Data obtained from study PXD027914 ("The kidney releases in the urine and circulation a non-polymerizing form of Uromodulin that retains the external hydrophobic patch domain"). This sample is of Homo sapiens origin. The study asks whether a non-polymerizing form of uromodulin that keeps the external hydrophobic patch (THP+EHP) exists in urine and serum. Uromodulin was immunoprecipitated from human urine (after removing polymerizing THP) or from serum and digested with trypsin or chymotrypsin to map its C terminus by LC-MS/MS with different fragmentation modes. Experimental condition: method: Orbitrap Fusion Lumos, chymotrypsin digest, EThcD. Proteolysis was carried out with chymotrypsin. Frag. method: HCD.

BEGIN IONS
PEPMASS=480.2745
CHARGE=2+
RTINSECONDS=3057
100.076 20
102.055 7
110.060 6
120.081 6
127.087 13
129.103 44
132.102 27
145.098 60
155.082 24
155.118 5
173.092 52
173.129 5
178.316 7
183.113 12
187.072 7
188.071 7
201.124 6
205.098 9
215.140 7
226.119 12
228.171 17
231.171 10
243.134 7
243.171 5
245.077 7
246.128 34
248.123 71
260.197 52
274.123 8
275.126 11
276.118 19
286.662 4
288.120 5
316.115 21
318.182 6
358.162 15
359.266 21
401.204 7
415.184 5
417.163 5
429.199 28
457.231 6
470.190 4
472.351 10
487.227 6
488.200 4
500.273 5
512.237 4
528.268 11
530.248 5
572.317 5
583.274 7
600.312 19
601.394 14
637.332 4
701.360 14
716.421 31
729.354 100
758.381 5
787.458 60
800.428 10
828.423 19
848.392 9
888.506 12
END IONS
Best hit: ATADEIVKL
Probability correct: 99%
Elemental formula: C42H74N10O15
Calculated monoisotopic mass: 958.5335 Da
Explained intensity: 46%
Protein match: Triokinase/FMN cyclase (TKFC, Q3LXA3)
Position in protein: 232-240
Measured neutral mass: 958.534 Da
Residues whose order the peaks leave open: none
Labelled peaks:
102.055 → imm E
132.102 → y1
145.098 → a2
155.082 → b2-18
173.092 → b2
226.119 → b3-18
243.171 → y2-17
260.197 → y2
288.120 → int(TAD)
316.115 → int(ADE)
358.162 → int(DEI)
359.266 → y3
417.163 → int(TADE)
429.199 → int(ADEI)
457.231 → int(DEIV)
470.190 → b5-18
472.351 → y4
488.200 → b5
583.274 → b6-18
601.394 → y5
716.421 → y6
787.458 → y7
888.506 → y8